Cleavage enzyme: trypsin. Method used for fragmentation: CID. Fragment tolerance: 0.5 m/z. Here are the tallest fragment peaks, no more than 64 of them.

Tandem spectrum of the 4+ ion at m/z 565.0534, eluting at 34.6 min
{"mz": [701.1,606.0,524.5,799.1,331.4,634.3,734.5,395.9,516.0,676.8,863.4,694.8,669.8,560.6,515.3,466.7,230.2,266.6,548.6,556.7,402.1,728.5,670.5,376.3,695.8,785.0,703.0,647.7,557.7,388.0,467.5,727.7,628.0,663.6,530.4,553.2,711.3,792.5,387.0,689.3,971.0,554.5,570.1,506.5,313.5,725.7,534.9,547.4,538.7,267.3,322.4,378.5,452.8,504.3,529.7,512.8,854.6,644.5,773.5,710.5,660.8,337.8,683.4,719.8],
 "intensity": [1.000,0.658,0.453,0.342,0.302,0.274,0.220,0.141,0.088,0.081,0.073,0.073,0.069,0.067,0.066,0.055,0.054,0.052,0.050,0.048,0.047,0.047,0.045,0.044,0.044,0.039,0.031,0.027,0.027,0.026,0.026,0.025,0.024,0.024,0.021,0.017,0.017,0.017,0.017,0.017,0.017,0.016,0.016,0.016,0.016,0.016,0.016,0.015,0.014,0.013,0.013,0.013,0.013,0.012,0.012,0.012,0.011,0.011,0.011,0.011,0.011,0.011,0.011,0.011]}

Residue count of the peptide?
Number of residues: 12.

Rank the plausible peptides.
[TMT6plex]-SK[TMT6plex]EEYDQEEERK[TMT6plex], secure, 99%

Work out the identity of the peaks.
[(331.4, "y3++"), (376.3, "y1"), (395.9, "y4++"), (524.5, "y6++"), (548.6, "b5++"), (606.0, "b6++"), (663.6, "y8++"), (669.8, "b7++"), (734.5, "b8++"), (799.1, "b9++"), (863.4, "b10++")]